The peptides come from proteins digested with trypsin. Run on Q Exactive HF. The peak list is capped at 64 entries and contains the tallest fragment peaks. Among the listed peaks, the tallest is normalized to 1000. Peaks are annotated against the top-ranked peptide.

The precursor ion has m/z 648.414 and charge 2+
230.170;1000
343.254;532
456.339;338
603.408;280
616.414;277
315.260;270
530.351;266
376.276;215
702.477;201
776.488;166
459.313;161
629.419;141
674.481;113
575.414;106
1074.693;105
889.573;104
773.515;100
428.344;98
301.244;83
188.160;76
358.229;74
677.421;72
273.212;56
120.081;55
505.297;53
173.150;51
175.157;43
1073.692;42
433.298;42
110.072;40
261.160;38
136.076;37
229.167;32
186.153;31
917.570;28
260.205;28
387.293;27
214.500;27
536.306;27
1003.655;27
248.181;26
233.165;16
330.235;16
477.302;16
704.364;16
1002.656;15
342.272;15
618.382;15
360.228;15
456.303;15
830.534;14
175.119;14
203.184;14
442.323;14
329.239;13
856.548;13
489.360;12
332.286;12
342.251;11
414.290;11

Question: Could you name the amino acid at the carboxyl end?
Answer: Lysine [K].

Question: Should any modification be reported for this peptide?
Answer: Affirmative: a TMT 6/10/11-plex tag on the N-terminus, oxidation on M6 and a TMT 6/10/11-plex tag on K7.

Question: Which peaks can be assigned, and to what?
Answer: 376.28 -> y1 | 343.25 -> b1 | 456.34 -> b2 | 603.41 -> b3 | 702.48 -> b4 | 773.52 -> b5 | 459.31 -> y2-CH4SO | 530.35 -> y3-CH4SO | 629.42 -> y4-CH4SO | 776.49 -> y5-CH4SO | 889.57 -> y6-CH4SO | 856.55 -> b6-CH4SO | 315.26 -> a1 | 428.34 -> a2 | 575.41 -> a3 | 674.48 -> a4 | 616.41 -> parent-CH4SO^2+ | 360.23 -> int IFV | 120.08 -> immonium F | 230.17 -> intact tag

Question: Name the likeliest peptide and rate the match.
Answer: [TMT6plex]-LIFVAM[Oxidation]K[TMT6plex] (almost certain)

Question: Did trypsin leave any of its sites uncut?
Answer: Missed sites: 0.